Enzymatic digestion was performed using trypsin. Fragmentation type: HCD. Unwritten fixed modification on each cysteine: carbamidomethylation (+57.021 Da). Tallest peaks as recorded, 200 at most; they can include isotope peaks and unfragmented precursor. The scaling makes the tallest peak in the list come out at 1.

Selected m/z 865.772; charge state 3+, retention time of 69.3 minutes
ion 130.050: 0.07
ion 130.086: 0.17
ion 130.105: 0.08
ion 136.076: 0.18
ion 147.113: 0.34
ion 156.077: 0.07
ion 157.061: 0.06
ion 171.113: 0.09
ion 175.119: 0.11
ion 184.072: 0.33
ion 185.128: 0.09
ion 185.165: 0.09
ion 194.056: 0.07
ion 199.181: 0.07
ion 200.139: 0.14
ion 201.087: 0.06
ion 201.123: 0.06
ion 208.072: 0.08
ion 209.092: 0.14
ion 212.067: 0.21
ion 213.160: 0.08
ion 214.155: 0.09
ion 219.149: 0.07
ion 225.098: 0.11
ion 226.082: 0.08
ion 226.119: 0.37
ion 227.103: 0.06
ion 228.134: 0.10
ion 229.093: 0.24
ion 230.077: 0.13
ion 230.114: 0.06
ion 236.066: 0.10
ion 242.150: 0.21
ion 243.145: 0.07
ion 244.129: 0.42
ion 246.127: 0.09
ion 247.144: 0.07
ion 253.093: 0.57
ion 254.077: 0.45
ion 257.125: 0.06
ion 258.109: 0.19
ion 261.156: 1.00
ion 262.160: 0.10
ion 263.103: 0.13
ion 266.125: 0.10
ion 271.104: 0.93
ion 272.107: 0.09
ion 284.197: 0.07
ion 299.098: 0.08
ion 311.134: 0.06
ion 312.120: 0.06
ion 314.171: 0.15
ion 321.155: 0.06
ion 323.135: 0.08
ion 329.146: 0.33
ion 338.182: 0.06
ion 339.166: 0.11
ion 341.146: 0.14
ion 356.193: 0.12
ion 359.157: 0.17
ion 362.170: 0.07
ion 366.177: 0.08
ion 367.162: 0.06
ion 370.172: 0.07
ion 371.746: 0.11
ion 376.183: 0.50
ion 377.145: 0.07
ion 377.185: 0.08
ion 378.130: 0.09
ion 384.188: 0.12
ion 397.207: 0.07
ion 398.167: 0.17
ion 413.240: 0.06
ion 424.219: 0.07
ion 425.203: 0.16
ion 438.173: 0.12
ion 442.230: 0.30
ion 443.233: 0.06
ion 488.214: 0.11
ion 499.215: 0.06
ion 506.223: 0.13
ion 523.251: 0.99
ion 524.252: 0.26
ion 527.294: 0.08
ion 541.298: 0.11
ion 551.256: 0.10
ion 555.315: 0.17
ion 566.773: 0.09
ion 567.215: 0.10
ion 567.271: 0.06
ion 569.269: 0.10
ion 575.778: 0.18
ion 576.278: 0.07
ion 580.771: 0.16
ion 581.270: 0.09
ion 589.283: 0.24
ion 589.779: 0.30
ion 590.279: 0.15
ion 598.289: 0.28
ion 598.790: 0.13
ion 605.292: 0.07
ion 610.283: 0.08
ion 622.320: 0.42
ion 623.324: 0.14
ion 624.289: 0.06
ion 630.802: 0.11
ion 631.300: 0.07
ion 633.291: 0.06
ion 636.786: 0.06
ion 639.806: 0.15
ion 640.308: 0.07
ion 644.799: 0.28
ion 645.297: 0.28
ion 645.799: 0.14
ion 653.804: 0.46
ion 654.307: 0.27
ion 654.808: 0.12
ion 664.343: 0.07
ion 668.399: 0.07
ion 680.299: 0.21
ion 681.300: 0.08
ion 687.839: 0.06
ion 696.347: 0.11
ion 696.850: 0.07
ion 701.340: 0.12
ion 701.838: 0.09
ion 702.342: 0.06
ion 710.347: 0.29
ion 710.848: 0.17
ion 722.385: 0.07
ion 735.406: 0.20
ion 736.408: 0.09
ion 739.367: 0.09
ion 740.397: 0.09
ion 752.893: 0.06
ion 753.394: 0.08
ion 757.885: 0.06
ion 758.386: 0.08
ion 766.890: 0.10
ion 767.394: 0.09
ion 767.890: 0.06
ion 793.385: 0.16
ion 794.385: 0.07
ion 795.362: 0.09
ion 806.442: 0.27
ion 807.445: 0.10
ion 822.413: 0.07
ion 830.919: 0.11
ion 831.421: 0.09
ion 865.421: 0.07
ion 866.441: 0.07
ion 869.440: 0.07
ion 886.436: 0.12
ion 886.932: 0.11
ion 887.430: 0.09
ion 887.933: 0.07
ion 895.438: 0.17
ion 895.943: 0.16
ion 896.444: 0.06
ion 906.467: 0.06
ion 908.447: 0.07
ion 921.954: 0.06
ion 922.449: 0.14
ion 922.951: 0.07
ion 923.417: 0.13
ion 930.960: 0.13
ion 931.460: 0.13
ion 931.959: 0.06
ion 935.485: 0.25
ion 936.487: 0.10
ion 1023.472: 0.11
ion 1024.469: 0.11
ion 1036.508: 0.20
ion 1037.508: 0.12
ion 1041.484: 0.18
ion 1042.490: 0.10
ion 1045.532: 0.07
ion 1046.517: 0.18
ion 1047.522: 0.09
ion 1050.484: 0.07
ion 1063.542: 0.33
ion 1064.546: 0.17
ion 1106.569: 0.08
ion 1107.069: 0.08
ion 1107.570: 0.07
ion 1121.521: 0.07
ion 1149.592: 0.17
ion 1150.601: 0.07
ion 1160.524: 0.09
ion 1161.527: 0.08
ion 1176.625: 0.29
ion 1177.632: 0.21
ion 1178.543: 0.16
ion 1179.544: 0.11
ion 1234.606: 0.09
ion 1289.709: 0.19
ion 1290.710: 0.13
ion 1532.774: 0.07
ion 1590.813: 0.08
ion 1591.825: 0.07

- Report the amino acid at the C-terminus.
  The residue is lysine (K).

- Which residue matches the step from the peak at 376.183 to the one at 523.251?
  Peak-to-peak difference 147.068; matches phenylalanine (F), residue mass 147.068.

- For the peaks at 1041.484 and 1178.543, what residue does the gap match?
  The observed gap, 137.059, agrees with the residue mass of histidine (H), 137.059.

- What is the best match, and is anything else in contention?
  (+42.01)-NNIDKLEGDHQLIQEALVFDNK
Confidence in the match: near certain

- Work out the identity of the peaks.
  261.156 (y2), 523.251 (y4), 271.104 (b2), 253.093 (b2-H2O), 376.183 (y3), 653.804 (b11^2), 254.077 (b2-NH3), 622.320 (y5), 244.129 (y2-NH3), 147.113 (y1), 1063.542 (y9), 329.146 (internal QEA), 442.230 (internal IQEA), 589.779 (b10^2), 710.347 (b12^2), 1176.625 (y10), 645.297 (b11-NH3^2), 644.799 (b11-H2O^2), 806.442 (y7), 654.307 (b11^2+i), 524.252 (y4+i), 935.485 (y8), 1177.632 (y10+i), 242.150 (internal QL), 735.406 (y6), 1289.709 (y11), 258.109 (internal QE), 1046.517 (y9-NH3), 1041.484 (b9), 710.848 (b12^2+i), 359.157 (y3-NH3), 895.438 (b15^2), 1064.546 (y9+i), 130.086 (y1-NH3), 895.943 (b15^2+i), 580.771 (b10-H2O^2), 1178.543 (b10), 590.279 (b10^2+i), 314.171 (internal EAL), 645.799 (b11-NH3^2+i), 922.449 (b16-NH3^2), 200.139 (internal NI-CO), 623.324 (y5+i), 931.460 (b16^2+i), 506.223 (y4-NH3), 930.960 (b16^2), 263.103 (internal FD), 1290.710 (y11+i), 230.077 (internal DN), 438.173 (internal GDHQ), 886.436 (b15-H2O^2), 384.188 (b3), 356.193 (a3), 654.808 (b11^2+2i), 701.340 (b12-H2O^2), 1179.544 (b10+i), 886.932 (b15-H2O^2+i), 830.919 (b14^2), 1024.469 (b9-H2O+i), 1023.472 (b9-H2O), 766.890 (b13^2), 807.445 (y7+i), 228.134 (internal NI), 936.487 (y8+i), 262.160 (y2+i), 266.125 (internal HQ), 1042.490 (b9+i), 214.155 (internal QL-CO), 581.270 (b10-H2O^2+i), 831.421 (b14^2+i), 701.838 (b12-H2O^2+i), 1047.522 (y9-NH3+i), 740.397 (b6), 887.430 (b15-H2O^2+2i), 185.165 (internal LV-CO), 272.107 (b2+i), 767.394 (b13^2+i), 185.128 (internal AL), 736.408 (y6+i), 1160.524 (b10-H2O), 213.160 (internal LV), 366.177 (b3-H2O), 377.185 (y3+i), 1161.527 (b10-H2O+i), 1106.569 (y19^2), 1107.069 (y19^2+i), 758.386 (b13-H2O^2+i), 610.283 (b5-NH3), 362.170 (internal VFD), 908.447 (b8-H2O), 722.385 (b6-H2O), 822.413 (b14-NH3^2), 247.144 (internal VF), 377.145 (internal FDN), 284.197 (internal ALV), 922.951 (b16-NH3^2+i), 1107.570 (y19^2+2i), 219.149 (internal VF-CO), 605.292 (y5-NH3), 1045.532 (y9-H2O), 869.440 (b7), 243.145 (y2-H2O), 887.933 (b15-H2O^2+3i), 1532.774 (b13), 230.114 (internal QE-CO), 931.959 (b16^2+2i), 443.233 (internal IQEA+i), 367.162 (b3-NH3), 702.342 (b12-H2O^2+2i), 201.087 (internal EA), 499.215 (b4), 157.061 (b1), 896.444 (b15^2+2i), 757.885 (b13-H2O^2), 767.890 (b13^2+2i), 413.240 (internal EALV), 921.954 (b16-H2O^2), 311.134 (internal QEA-H2O)

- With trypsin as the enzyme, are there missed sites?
  1, namely after K5.

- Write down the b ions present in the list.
  b1, b2, b3, b4, b6, b7, b9, b10, b11, b12, b13, b14, b15 and b16.